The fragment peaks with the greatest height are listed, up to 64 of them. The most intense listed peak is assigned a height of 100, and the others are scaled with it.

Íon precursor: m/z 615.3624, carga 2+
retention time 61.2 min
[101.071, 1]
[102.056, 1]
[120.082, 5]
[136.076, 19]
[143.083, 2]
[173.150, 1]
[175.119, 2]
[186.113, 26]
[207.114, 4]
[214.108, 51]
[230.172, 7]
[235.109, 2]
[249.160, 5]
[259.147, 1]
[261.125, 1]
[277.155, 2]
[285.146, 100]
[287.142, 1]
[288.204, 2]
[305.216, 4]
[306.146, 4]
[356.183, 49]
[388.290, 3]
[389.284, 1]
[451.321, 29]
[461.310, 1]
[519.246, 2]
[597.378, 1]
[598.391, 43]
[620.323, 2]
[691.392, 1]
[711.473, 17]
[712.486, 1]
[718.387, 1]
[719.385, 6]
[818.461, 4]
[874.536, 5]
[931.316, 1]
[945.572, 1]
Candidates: {"[Acetyl]-LEFSFLK[TMTpro]": 0.75, "[Acetyl]-LEFSLFK[TMTpro]": 0.10}
Observed mass: 1228.710 Da
Peak assignments for the first candidate: 102.056 imm(E) | 120.082 imm(F) | 285.146 b2 | 305.216 tag ion | 451.321 y1 | 519.246 b4 | 711.473 y3 | 945.572 y5

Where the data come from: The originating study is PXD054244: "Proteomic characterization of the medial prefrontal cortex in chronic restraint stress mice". The biological source of the sample is Mus musculus. Sample conditions: material: medial prefrontal cortex. Cleavage enzyme: trypsin. MS used: Orbitrap Fusion Lumos.